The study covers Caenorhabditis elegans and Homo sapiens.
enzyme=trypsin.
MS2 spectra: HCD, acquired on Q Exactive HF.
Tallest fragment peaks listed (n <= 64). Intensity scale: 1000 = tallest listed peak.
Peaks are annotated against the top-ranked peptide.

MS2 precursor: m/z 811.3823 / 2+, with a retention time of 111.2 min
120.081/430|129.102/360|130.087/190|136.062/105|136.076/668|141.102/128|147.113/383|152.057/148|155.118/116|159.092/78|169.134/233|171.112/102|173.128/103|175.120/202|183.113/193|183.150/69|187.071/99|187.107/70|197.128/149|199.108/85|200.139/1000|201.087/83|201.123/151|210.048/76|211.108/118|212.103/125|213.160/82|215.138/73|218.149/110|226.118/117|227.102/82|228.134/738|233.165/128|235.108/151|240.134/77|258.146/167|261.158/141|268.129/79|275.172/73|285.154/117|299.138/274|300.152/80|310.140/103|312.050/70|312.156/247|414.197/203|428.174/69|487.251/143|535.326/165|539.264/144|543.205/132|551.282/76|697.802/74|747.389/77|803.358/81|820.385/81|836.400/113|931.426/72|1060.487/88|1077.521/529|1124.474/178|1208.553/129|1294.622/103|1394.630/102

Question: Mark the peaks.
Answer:
| m/z | ion |
|---|---|
| 147.113 | y1 |
| 275.172 | y2 |
| 535.326 | y4 |
| 1077.521 | y9 |
| 539.264 | y9 2+ |
| 1208.553 | y10 |
| 1394.630 | y12 |
| 228.134 | b2 |
| 285.154 | b3 |
| 414.197 | b4 |
| 129.102 | y1-H2O |
| 130.087 | y1-NH3 |
| 258.146 | y2-NH3 |
| 1060.487 | y9-NH3 |
| 211.108 | b2-NH3 |
| 268.129 | b3-NH3 |
| 200.139 | a2 |
| 171.112 | int LG |
| 187.071 | int GE |
| 212.103 | int PN |
| 233.165 | int FL-CO |
| 261.158 | int FL |
| 543.205 | int PNSED |
| 120.081 | imm. F |

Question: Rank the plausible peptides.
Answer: NLGEMPNSEDFLQK
Posterior probability: 99%
Also possible: none in contention

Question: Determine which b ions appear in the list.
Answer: b2, b3 and b4.

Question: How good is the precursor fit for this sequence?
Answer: The m/z calculates to 811.3800, so the error is +2.9 ppm.

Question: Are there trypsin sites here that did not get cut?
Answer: Missed sites: 0.

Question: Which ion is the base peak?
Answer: Peak at m/z 200.139, assigned a2: the first 2 residues (NL), charge 1+, minus CO.